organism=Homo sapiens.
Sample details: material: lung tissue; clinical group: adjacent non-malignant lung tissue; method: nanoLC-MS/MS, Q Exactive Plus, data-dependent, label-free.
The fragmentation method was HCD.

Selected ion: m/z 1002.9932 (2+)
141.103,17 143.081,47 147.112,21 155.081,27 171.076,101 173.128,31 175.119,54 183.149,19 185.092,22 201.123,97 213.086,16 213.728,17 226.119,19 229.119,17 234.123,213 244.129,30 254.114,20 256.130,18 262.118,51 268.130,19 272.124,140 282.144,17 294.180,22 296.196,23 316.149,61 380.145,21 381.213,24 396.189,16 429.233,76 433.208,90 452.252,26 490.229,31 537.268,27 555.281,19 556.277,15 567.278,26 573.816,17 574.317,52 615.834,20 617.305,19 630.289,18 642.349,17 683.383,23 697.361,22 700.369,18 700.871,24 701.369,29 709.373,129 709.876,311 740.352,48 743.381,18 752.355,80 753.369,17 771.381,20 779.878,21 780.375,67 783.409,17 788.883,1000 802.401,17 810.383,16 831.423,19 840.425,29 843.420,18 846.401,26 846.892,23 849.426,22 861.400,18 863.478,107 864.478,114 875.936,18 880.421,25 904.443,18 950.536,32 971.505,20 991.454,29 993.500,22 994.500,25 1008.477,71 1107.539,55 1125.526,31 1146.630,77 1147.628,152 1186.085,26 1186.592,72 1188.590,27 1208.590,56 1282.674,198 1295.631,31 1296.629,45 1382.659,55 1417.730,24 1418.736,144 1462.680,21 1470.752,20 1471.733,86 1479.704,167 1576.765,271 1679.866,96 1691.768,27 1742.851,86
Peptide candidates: {"ISIDPPSSTVQQGQDASFK": "very high"}
Mods: none
Theoretical neutral mass: 2003.9800 Da
Mass error: -4.1 ppm
Share of listed intensity explained: 47%
Backbone bonds with an ion: 16 of 18
Source protein: Basement membrane-specific heparan sulfate proteoglycan core protein (HSPG2, P98160)
Taxon: Homo sapiens
Measured neutral mass: 2003.972 Da
Stretches of unproven order: I1-S2, G13-Q14
Ions assigned: y1 147.112 | y2 294.180 | y3 381.213 | y4 452.252 | y5 567.278 | y7 752.355 | y8 880.421 | y9 1008.477 | y10 1107.539 | y11 1208.590 | y12 1295.631 | y13 1382.659 | y14 1479.704 | y14^2 740.352 | y15 1576.765 | y15^2 788.883 | y16 1691.768 | y16^2 846.401 | b2 201.123 | b4 429.233 | y9-NH3 991.454 | y14-NH3 1462.680 | y15-H2O^2 779.878 | y15-NH3^2 780.375 | b3-H2O 296.196 | a2 173.128 | precursor-NH3^2 994.500 | int PS 185.092 | int DP 213.086 | int ID 229.119 | int PSS-H2O 254.114 | int PSS 272.124 | int PPS 282.144 | int SID 316.149 | y12 13C 1296.629